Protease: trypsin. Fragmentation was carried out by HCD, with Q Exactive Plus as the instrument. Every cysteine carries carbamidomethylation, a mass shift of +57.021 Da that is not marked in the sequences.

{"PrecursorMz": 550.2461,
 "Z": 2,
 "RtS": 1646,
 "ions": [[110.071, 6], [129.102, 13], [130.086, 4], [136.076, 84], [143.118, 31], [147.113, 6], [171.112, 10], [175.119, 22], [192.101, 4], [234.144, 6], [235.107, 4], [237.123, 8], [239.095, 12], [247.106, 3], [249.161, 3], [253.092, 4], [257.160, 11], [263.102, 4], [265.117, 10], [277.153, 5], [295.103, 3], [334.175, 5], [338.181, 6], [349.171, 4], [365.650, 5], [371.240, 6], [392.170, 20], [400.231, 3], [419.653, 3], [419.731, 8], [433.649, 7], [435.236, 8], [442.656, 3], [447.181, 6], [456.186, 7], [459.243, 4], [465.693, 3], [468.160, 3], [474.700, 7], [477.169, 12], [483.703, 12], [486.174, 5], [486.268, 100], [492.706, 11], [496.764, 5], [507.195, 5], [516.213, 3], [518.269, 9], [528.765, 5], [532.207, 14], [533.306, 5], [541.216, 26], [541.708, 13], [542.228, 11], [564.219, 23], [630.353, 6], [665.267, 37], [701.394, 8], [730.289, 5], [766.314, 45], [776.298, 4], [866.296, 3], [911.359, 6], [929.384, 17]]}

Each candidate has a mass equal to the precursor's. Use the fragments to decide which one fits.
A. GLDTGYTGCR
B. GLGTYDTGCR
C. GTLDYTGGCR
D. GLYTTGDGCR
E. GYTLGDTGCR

D, that is, GLYTTGDGCR. Ion matches (b and y): 4 for A, 4 for B, 2 for C, 9 for D and 3 for E.

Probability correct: 99%
Explained peaks:
imm Y 136.08
a2 143.12
b2 171.11
y1 175.12
internal YT-CO 237.12
internal YT-H2O 247.11
internal LY-CO 249.16
internal YT 265.12
internal LY 277.15
b3 334.18
y3 392.17
y8-H2O++ 456.19
y4 507.20
y5 564.22
y6 665.27
y7 766.31
y8-H2O 911.36
y8 929.38